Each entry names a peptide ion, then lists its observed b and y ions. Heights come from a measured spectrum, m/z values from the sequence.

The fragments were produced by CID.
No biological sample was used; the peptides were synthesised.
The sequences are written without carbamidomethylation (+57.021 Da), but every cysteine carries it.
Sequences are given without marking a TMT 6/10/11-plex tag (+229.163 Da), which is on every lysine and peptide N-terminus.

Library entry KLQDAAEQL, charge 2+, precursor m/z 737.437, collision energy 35
260.160,10 [y2]
472.302,660 [b4 2+]
507.821,140 [b5 2+]
531.277,10 [y5]
543.340,210 [b6 2+]
587.428,40 [b1]
607.861,620 [b7 2+]
671.890,1000 [b8 2+]
700.512,30 [b2]
828.571,40 [b3]
943.598,90 [b4]
1014.635,30 [b5]
1085.672,70 [b6]
1214.714,100 [b7]

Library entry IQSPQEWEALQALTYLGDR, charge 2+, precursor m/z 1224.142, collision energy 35
343.254,50 [b1]
347.167,20 [y3]
460.251,90 [y4]
471.313,480 [b2]
558.345,510 [b3]
623.315,180 [y5]
655.398,30 [b4]
724.362,350 [y6]
783.456,220 [b5]
837.446,260 [y7]
896.947,20 [y15 2+]
908.484,430 [y8]
912.499,730 [b6]
945.473,40 [y16 2+]
1036.542,420 [y9]
1053.019,30 [y18 2+]
1098.578,330 [b7]
1149.626,340 [y10]
1227.621,310 [b8]
1298.658,410 [b9]
1349.706,420 [y12]
1411.742,440 [b10]
1535.785,780 [y13]
1539.800,380 [b11]
1610.838,310 [b12]
1664.828,210 [y14]
1723.922,290 [b13]
1792.886,70 [y15]
1824.969,120 [b14]
1889.939,1000 [y16]
1976.971,530 [y17]
1988.033,30 [b15]

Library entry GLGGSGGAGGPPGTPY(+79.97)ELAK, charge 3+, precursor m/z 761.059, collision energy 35
345.223,10 [y4 2+]
376.276,220 [y1]
400.276,40 [b2]
447.313,180 [y2]
457.297,30 [b3]
514.319,50 [b4]
515.265,760 [y6 2+]
560.397,110 [y3]
565.788,80 [y7 2+]
594.299,10 [y8 2+]
601.351,50 [b5]
642.826,40 [y9 2+]
658.372,50 [b6]
689.440,140 [y4]
691.352,220 [y10 2+]
715.394,90 [b7]
719.863,140 [y11 2+]
748.373,360 [y12 2+]
783.892,20 [y13 2+]
786.431,180 [b8]
812.403,30 [y14 2+]
840.913,30 [y15 2+]
843.452,190 [b9]
884.429,30 [y16 2+]
900.474,1000 [b10]
912.940,20 [y17 2+]
932.469,120 [y5]
941.451,30 [y18 2+]
997.526,60 [b11]
1029.522,260 [y6]
1094.579,10 [b12]
1130.570,10 [y7]
1151.601,40 [b13]
1252.648,210 [b14]
1284.644,10 [y9]

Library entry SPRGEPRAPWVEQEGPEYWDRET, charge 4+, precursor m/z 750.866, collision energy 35
285.682,70 [b3 2+]
317.202,20 [b1]
337.196,20 [b7 3+]
378.714,320 [b5 2+]
405.209,180 [y3]
435.193,20 [y6 2+]
455.253,60 [b10 3+]
488.275,120 [b11 3+]
505.291,40 [b7 2+]
520.236,130 [y4]
531.290,540 [b12 3+]
540.809,20 [b8 2+]
548.241,100 [y8 2+]
570.356,30 [b3]
573.976,450 [b13 3+]
576.751,40 [y9 2+]
589.336,20 [b9 2+]
616.990,1000 [b14 3+]
627.378,30 [b4]
635.997,390 [b15 3+]
641.273,20 [y10 2+]
668.348,190 [b16 3+]
682.375,110 [b10 2+]
705.302,80 [y11 2+]
706.315,460 [y5]
711.362,320 [b17 3+]
716.664,40 [y17 3+]
731.909,110 [b11 2+]
756.420,120 [b5]
765.717,180 [b18 3+]
769.823,20 [y12 2+]
796.431,330 [b12 2+]
811.036,10 [y20 3+]
819.358,30 [y13 2+]
827.743,70 [b19 3+]
853.473,30 [b6]
860.460,330 [b13 2+]
863.070,20 [y21 3+]
866.085,700 [b20 3+]
869.379,430 [y6]
895.421,20 [y22 3+]
912.397,50 [y14 2+]
918.119,60 [b21 3+]
924.981,490 [b14 2+]
953.492,730 [b15 2+]
961.133,110 [b22 3+]
998.421,100 [y7]
1002.018,20 [b16 2+]
1009.574,20 [b7]
1066.540,260 [b17 2+]
1095.474,230 [y8]
1123.019,250 [y18 2+]
1148.071,60 [b18 2+]
1152.496,300 [y9]
1216.051,30 [y20 2+]
1241.111,10 [b19 2+]
1281.538,70 [y10]
1342.628,20 [y22 2+]
1376.675,10 [b21 2+]
1409.597,30 [y11]